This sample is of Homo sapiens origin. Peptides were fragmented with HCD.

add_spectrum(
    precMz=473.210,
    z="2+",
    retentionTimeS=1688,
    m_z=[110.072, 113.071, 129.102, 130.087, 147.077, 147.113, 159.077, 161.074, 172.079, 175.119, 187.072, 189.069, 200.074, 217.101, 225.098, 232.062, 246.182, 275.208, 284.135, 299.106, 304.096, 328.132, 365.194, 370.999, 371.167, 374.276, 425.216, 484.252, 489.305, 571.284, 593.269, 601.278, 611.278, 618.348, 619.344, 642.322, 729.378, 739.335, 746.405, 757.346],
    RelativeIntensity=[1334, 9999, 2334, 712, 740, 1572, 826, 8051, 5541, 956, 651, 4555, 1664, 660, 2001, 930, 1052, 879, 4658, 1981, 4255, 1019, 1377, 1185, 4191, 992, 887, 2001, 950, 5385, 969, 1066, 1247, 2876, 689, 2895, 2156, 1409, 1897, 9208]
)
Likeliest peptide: GMDASLSHQ, 0.99
PTMs: none
Calculated mass: 944.4022 Da
Bond coverage: 7 of 8
Species: Homo sapiens
Measured neutral mass: 944.405 Da
Labelled peaks: 147.077 y(1); 284.135 y(2); 371.167 y(3); 484.252 y(4); 571.284 y(5); 642.322 y(6); 757.346 y(7); 189.069 b(2); 304.096 b(3); 739.335 y(7)-H2O; 161.074 a(2); 159.077 int AS; 187.072 int DA; 225.098 int SH; 425.216 int SLSH; 110.072 imm. H